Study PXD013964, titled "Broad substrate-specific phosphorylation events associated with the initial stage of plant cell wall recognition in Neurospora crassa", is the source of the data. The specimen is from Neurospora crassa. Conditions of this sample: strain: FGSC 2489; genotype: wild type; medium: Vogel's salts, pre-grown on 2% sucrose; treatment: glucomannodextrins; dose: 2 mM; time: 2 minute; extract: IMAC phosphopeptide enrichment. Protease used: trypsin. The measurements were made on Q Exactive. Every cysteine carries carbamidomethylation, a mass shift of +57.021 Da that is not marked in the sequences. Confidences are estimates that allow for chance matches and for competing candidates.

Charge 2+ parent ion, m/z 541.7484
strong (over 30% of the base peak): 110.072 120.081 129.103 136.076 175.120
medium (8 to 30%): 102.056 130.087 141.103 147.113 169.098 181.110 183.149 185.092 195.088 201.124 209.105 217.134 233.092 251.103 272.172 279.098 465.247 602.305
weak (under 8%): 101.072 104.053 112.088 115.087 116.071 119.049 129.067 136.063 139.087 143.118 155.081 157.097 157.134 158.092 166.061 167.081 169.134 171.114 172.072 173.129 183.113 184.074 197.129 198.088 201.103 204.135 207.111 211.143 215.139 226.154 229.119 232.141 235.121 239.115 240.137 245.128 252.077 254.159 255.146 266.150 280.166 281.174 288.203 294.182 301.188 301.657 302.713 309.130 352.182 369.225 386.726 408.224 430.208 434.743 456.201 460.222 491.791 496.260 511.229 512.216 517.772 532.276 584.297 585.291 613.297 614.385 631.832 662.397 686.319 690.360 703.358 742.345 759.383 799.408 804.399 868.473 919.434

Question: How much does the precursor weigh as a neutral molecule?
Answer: 1081.482 Da, from (m/z − 1.00728) × 2.

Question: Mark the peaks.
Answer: y1+ +K 147.11 | y2+ +F 294.18 | y3+ +N 408.22 | y4+ +G 465.25 | y5+ +H 602.31 | y5++ 301.66 | y6+ +T 703.36 | y6++ 352.18 | y7+ +T 804.40 | y8+ +D 919.43 | y8++ 460.22 | b2+ +YD 279.10 | y1-H2O+ 129.10 | y1-NH3+ 130.09 | y6-NH3+ 686.32 | a2+ 251.10 | internal-HGN 309.13 | internal-HGNF 456.20 | imm(H) 110.07 | imm(F) 120.08 | imm(Y) 136.08

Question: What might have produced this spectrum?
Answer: {"YDTTHGNFK": "99%"}